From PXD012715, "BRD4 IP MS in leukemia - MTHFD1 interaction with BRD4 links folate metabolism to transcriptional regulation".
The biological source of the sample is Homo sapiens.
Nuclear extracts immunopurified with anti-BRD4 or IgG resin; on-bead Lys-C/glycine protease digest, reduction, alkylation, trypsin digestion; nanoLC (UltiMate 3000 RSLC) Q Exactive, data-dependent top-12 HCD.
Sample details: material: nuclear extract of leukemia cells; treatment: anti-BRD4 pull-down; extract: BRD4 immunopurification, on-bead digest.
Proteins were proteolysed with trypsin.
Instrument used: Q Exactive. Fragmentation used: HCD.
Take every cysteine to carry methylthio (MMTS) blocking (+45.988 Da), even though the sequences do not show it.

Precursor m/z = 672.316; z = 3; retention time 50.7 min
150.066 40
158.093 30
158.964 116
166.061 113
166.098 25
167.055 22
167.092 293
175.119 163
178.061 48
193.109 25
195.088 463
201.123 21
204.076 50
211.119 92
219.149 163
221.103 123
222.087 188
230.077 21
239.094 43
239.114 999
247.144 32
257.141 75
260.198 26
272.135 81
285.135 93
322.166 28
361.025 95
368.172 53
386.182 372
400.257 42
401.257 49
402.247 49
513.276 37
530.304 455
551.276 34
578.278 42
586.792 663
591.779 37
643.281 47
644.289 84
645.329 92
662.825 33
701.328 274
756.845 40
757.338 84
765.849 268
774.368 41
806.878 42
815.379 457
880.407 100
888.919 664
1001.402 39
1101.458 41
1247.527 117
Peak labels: 175.12: y(1) | 402.25: y(3) | 530.30: y(4) | 645.33: y(5) | 774.37: y(6) | 551.28: y(9)^2 | 586.79: y(10)^2 | 701.33: y(13)^2 | 765.85: y(14)^2 | 815.38: y(15)^2 | 888.92: y(16)^2 | 239.11: b(2) | 386.18: b(3) | 158.09: y(1)-NH3 | 272.14: y(2)-NH3 | 513.28: y(4)-NH3 | 257.14: y(4)-NH3^2 | 757.34: y(6)-NH3 | 578.28: y(10)-NH3^2 | 756.85: y(14)-H2O^2 | 806.88: y(15)-NH3^2 | 880.41: y(16)-NH3^2 | 221.10: b(2)-H2O | 368.17: b(3)-H2O | 211.12: a(2) | 219.15: int(FV-CO) | 230.08: int(GGD) | 247.14: int(FV) | 285.14: int(HF)
Call: THFVEGGDAGNREDQINR, 0.99
Calculated mass: 2013.9253 Da
Intensity explained: 73%
Bond coverage: 11 of 17
From protein: Large ribosomal subunit protein uL30 (RPL7, P18124)
Protein's organism: Homo sapiens
Cleavage: one end was not made by the enzyme